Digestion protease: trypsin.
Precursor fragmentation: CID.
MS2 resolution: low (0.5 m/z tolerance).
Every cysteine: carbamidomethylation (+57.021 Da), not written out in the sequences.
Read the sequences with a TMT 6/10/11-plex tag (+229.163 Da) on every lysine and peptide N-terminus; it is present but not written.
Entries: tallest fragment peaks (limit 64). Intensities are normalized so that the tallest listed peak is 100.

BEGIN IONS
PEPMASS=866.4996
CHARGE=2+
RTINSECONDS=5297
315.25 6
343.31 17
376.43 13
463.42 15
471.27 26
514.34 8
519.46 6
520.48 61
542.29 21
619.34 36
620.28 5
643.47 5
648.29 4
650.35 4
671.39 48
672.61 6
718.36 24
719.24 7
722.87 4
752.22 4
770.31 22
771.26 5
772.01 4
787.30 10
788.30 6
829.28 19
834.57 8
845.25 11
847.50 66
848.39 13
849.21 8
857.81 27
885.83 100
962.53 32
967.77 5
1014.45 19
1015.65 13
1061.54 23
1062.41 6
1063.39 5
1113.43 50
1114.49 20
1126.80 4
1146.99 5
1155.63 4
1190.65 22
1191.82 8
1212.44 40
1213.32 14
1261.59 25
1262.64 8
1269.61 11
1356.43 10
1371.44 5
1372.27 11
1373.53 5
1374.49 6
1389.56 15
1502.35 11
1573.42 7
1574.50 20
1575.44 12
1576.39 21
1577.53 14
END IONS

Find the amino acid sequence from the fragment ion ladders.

The 2+ precursor ion, m/z 866.4996, has neutral mass 1730.985 Da.

The y ladder begins at 19.018 (water plus a proton) and is read from the C-terminus:
y1 376.43: +357.41 = K(+229.16)
y2 463.42: +86.99 = S
y3 520.48: +57.06 = G
y4 619.34: +98.86 = V
y5 718.36: +99.02 = V
y6 847.50: +129.14 = E
y7 962.53: +115.03 = D
y8 1061.54: +99.01 = V
y9 1190.65: +129.11 = E
y10 1261.59: +70.94 = A
y11 1389.56: +127.97 = Q
From the final y ion to the whole peptide (MH+): 342.43 = L/I with the terminal +229.16

b ions read from the N-terminal end; the starting point is a proton (1.007):
b1 343.31: +342.30 = L/I with the terminal +229.16
b2 471.27: +127.96 = Q
b3 542.29: +71.02 = A
b4 671.39: +129.10 = E
b5 770.31: +98.92 = V
b7 1014.45: +244.14 = a gap, perhaps D + E, or F + P, or L/I + M, or M(+15.99) + P
b8 1113.43: +98.98 = V
b9 1212.44: +99.01 = V
b10 1269.61: +57.17 = G
b11 1356.43: +86.82 = S
The last b ion falls 357.55 short of MH+ minus water, which corresponds to K(+229.16)

This spectrum was matched to LQAEVDEVVGSK, which has a computed mass of 1730.982 Da. Telling L from I takes more than these masses.

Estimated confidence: 99%
Identified fragments: y1 +K (376.43); y2 +S (463.42); y3 +G (520.48); y4 +V (619.34); y5 +V (718.36); y6 +E (847.50); y7 +D (962.53); y8 +V (1061.54); y9 +E (1190.65); y10 +A (1261.59); y11 +Q (1389.56); b1 +L (343.31); b2 +Q (471.27); b3 +A (542.29); b4 +E (671.39); b5 +V (770.31); b7 +DE (1014.45); b8 +V (1113.43); b9 +V (1212.44); b10 +G (1269.61); b11 +S (1356.43); b5-18 (752.22); a1 (315.25); a3 (514.34); a4 (643.47); y4 iso1 (620.28); y5 iso1 (719.24); b5 iso1 (771.26); y6 iso1 (848.39); b7 iso1 (1015.65); y8 iso1 (1062.41); b8 iso1 (1114.49); y9 iso1 (1191.82); b9 iso1 (1213.32); y10 iso1 (1262.64)